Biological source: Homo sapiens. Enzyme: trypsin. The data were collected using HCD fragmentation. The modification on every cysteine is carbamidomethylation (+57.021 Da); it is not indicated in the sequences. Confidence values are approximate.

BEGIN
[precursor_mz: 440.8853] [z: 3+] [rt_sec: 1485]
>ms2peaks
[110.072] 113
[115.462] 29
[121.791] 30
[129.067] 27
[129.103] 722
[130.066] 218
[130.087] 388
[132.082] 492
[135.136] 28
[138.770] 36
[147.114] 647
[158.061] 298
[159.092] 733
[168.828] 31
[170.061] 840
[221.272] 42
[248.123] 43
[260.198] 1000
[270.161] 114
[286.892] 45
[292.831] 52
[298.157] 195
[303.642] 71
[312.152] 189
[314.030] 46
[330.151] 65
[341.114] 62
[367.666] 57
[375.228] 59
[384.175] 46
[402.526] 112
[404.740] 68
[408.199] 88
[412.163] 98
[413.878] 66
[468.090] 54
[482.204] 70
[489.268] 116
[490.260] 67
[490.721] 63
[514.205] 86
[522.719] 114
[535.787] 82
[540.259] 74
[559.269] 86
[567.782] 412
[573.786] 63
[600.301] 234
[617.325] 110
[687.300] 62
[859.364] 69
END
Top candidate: WKQNM(ox)QNDIK
ID confidence: 99%
From protein: Sorting nexin-7 (SNX7, Q9UNH6) | Residues: 337-346 | Observed mass: 1319.634 Da
Assignments: y2 at 260.198 | imm(W) at 159.092 | y1-H2O at 129.103 | y1 at 147.114 | y9++ at 567.782 | y1-NH3 at 130.087 | y5-NH3 at 600.301 | b2-NH3 at 298.157 | y4 at 489.268 | b8-NH3++ at 522.719 | y5 at 617.325 | y9-NH3++ at 559.269 | y9-CH4SO++ at 535.787 | b4-NH3 at 540.259 | b5-NH3 at 687.300 | y3 at 375.228